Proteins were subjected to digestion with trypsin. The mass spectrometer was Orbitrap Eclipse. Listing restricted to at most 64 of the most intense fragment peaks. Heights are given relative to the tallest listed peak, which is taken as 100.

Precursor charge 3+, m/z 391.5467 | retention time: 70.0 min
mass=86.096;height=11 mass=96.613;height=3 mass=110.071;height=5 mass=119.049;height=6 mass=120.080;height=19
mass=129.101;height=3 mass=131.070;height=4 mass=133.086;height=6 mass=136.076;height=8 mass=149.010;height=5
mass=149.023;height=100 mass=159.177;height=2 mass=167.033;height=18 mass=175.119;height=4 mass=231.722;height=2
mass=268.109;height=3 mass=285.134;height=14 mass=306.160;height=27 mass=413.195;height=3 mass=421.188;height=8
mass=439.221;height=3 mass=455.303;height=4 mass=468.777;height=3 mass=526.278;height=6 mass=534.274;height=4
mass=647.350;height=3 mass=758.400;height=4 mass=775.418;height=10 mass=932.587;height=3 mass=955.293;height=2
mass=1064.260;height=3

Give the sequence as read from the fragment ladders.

The precursor is at m/z 391.5467, its charge is 3+, and its neutral mass is 1171.618 Da.

The y-ion series, read from the C-terminus, with a start of 19.018 (water plus a proton):
y1 175.119: +156.101 = R
y2 306.160: +131.041 = M
y3 421.188: +115.028 = D
y4 534.274: +113.086 = L/I
y5 647.350: +113.076 = L/I
y6 775.418: +128.068 = Q
MH+ minus the last y ion: 397.21 = a gap, left open

Combined: [397.21 Da]QLLDMR. These steps give only the mass of each gap. L stands for leucine or isoleucine, which have the same mass.

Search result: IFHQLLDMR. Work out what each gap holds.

- IFH: calculated 397.211, observed 397.21
Whole peptide: calculated 1171.617 Da, measured 1171.618.

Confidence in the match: near certain, 99%
Fragment annotation:
ion	m/z
y2	306.160
immonium F	120.080
immonium L/I	86.096
y6	775.418
y3	421.188
b4	526.278
immonium H	110.071
y1	175.119
y4	534.274
internal-FHQ	413.195
y5	647.350